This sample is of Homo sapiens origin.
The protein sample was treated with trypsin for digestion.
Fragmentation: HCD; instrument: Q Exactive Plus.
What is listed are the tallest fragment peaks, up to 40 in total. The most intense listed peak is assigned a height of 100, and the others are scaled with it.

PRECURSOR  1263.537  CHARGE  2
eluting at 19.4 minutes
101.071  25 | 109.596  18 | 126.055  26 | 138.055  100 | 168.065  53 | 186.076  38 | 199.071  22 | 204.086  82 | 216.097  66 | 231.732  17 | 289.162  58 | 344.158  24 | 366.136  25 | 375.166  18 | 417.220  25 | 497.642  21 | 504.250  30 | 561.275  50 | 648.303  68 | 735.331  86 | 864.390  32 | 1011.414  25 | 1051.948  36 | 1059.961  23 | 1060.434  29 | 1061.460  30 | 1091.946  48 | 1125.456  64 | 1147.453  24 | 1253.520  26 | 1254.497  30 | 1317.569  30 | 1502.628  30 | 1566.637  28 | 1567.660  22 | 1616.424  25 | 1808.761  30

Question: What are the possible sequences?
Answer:
#1 SQQPYNNQGQQQNM(ox)ESSGSQGGR | 0.99

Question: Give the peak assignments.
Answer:
289.162  y3
417.220  y4
504.250  y5
561.275  y6
648.303  y7
735.331  y8
864.390  y9
1011.414  y10
1125.456  y11
1253.520  y12
1566.637  y15
1808.761  y17
1091.946  y20(2+)
216.097  b2
344.158  b3
1061.460  y11-CH4SO
1317.569  y13-CH4SO
1059.961  y20-CH4SO(2+)
199.071  b2-NH3
375.166  PYN internal
101.071  imm. Q